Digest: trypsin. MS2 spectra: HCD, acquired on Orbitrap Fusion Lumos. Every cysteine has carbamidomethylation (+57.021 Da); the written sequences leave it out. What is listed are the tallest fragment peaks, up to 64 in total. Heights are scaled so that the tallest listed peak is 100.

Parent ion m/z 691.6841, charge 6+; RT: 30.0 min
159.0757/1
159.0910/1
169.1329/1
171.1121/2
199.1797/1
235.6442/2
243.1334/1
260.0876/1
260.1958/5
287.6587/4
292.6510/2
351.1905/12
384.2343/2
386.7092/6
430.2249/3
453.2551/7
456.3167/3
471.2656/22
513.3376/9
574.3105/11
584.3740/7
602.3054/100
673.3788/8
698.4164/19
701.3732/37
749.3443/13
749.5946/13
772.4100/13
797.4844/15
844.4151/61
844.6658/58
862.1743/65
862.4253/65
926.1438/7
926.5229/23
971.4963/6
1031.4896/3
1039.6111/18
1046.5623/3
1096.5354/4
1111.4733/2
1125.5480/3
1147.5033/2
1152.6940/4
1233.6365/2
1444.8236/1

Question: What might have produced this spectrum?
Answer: RVAGSMVASGDMAHATHPNYPERHEPGHLIEVNAGPVLK, 99%

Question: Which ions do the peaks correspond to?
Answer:
- internal AS, 159.0757
- internal VA, 171.1121
- internal IE, 243.1334
- internal SGD, 260.0876
- y2, 260.1958
- b6-H2O++, 292.6510
- b7++, 351.1905
- b4, 384.2343
- b8++, 386.7092
- b9++, 430.2249
- b5-H2O, 453.2551
- y4, 456.3167
- b5, 471.2656
- y5, 513.3376
- a6, 574.3105
- y6, 584.3740
- b6, 602.3054
- a7, 673.3788
- y7, 698.4164
- b7, 701.3732
- b8, 772.4100
- y8, 797.4844
- y9, 926.5229
- y26+++, 971.4963
- b11, 1031.4896
- y10, 1039.6111
- y19++, 1046.5623
- y11, 1152.6940
- y22++, 1233.6365

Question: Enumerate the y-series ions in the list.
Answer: y2, y4, y5, y6, y7, y8, y9, y10, y11, y19, y22 and y26.

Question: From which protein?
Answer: Probable M18 family aminopeptidase 2 (apeB, I7FLC6), residues 292 to 330.